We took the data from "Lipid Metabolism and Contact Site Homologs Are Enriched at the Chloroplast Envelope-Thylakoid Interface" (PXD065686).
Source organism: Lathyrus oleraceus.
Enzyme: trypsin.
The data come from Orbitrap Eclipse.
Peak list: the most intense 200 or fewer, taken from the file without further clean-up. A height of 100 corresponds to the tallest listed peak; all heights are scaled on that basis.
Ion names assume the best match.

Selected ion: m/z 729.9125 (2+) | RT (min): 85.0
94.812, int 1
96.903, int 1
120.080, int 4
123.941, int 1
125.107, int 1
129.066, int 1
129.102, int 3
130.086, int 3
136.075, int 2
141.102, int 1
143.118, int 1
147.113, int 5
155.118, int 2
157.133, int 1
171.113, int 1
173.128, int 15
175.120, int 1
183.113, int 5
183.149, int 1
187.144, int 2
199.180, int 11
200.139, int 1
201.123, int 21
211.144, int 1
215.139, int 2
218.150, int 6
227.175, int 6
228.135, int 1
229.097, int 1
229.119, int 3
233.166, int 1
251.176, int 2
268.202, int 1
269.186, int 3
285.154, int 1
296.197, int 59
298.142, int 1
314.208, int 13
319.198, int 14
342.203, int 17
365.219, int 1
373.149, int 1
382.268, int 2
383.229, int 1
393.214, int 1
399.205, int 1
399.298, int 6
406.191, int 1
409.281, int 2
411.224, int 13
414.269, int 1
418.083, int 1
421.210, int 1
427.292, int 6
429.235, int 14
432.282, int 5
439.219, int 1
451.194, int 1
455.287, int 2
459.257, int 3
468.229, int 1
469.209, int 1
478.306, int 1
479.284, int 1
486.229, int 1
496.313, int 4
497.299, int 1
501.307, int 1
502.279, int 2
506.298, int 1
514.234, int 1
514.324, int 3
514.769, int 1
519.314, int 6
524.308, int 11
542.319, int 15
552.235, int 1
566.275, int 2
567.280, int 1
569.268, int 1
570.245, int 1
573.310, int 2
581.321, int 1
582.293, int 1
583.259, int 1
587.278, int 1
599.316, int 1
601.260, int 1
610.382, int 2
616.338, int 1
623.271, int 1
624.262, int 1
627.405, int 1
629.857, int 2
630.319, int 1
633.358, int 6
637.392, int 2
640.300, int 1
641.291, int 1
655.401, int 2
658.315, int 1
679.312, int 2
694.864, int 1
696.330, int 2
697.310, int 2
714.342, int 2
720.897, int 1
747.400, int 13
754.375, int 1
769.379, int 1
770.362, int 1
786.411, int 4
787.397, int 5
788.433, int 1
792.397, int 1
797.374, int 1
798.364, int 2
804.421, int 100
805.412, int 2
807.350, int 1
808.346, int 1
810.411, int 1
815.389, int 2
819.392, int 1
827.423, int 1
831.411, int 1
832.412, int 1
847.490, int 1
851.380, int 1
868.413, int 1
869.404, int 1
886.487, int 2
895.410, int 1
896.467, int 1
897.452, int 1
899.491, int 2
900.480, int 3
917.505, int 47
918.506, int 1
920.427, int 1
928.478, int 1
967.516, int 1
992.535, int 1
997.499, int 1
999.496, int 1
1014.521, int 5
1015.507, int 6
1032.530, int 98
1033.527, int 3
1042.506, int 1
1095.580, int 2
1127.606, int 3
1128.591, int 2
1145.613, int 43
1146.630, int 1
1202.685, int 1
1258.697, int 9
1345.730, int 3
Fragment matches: y1-H2O+ = 129.10 | y1-NH3+ = 130.09 | int(IG-CO) = 143.12 | y1+ = 147.11 | int(IG) = 171.11 | a2+ = 173.13 | b2-H2O+ = 183.11 | int(LT-CO) = 187.14 | int(LL-CO) = 199.18 | y2-H2O+ = 200.14 | b2+ = 201.12 | int(LT) = 215.14 | y2+ = 218.15 | int(LL) = 227.18 | int(LD) = 229.12 | int(IGN) = 285.15 | b3-H2O+ = 296.20 | b3+ = 314.21 | y3+ = 319.20 | int(LLD) = 342.20 | int(GNNS) = 373.15 | a4+ = 399.30 | b4-H2O+ = 409.28 | y4-H2O+ = 414.27 | b4+ = 427.29 | int(SLLD) = 429.24 | y4+ = 432.28 | int(LLDI) = 455.29 | y9++ = 459.26 | y5-H2O+ = 501.31 | a5+ = 514.32 | y5+ = 519.31 | b5-H2O+ = 524.31 | b5+ = 542.32 | y11++ = 573.31 | a6+ = 627.41 | y12++ = 629.86 | y6+ = 633.36 | b6-H2O+ = 637.39 | b6+ = 655.40 | y7+ = 747.40 | y8-H2O+ = 786.41 | y8-NH3+ = 787.40 | y8+ = 804.42 | y9-H2O+ = 899.49 | y9-NH3+ = 900.48 | y9+ = 917.51 | y9+ 13C = 918.51 | y10-H2O+ = 1014.52 | y10-NH3+ = 1015.51 | y10+ = 1032.53 | y10+ 13C = 1033.53 | y11-H2O+ = 1127.61 | y11-NH3+ = 1128.59 | y11+ = 1145.61 | y12+ = 1258.70 | y13+ = 1345.73
Hits:
1. LSLLDIGNNSLTAK - very high, 99%
Modifications: none; Chemical formula: C63H111N17O22; Calculated mass: 1457.8090 Da; Intensity explained: 83%; Backbone bonds with an ion: 13 of 13; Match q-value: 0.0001; Taxon: Pisum sativum; Measured neutral mass: 1457.810 Da; Residues the ladder does not order: none